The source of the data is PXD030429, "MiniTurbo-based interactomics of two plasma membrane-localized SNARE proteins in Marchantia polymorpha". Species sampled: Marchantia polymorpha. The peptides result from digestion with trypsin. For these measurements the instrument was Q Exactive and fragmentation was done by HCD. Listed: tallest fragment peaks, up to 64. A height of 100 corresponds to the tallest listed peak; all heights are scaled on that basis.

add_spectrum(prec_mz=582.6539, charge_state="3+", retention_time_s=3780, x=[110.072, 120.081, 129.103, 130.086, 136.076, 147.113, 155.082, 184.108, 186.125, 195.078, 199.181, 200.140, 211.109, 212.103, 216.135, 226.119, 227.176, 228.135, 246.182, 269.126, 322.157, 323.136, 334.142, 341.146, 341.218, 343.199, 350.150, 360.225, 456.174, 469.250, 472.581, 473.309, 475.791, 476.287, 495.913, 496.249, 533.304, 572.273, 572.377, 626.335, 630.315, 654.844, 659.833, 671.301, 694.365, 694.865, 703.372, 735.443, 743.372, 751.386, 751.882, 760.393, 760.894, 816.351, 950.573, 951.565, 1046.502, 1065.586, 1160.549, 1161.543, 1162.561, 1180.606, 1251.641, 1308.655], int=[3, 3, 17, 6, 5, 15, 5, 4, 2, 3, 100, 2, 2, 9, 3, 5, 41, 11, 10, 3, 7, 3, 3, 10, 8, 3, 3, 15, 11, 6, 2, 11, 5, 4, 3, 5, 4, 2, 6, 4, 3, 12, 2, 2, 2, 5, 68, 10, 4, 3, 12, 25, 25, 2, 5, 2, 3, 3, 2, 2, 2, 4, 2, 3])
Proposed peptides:
1. IINPGADDSKYVINVK: 99%
Elemental formula: C78H128N20O25
Mass error: +2.2 ppm
Matched intensity: 86%
Cleavages seen: 12 of 15
Source protein: AAA+ ATPase domain-containing protein (AXG93_4324s1190, A0A176W1N3)
Precursor neutral mass: 1744.940 Da
Stretches of unproven order: A6-D7, S9-K10
Annotation:
129.103	y1-H2O
130.086	y1-NH3
136.076	Imm-Y
147.113	y1
155.082	internal PG
184.108	internal NP-CO
199.181	a2
200.140	internal IN-CO
212.103	internal NP
216.135	internal SK
226.119	internal PGA
227.176	b2
228.135	internal IN
246.182	y2
269.126	internal NPG
341.146	internal PGAD
341.218	b3
343.199	y3-NH3
360.225	y3
456.174	internal PGADD
469.250	y13^3+
473.309	y4
475.791	y8^2+
533.304	y9^2+
572.377	y5
626.335	y11^2+
654.844	y12^2+
694.365	y13-H2O^2+
694.865	y13-NH3^2+
703.372	y13^2+
735.443	y6
751.386	y14-H2O^2+
751.882	y14-NH3^2+
760.393	y14^2+
760.894	y14^2+ M+1
950.573	y8
1065.586	y9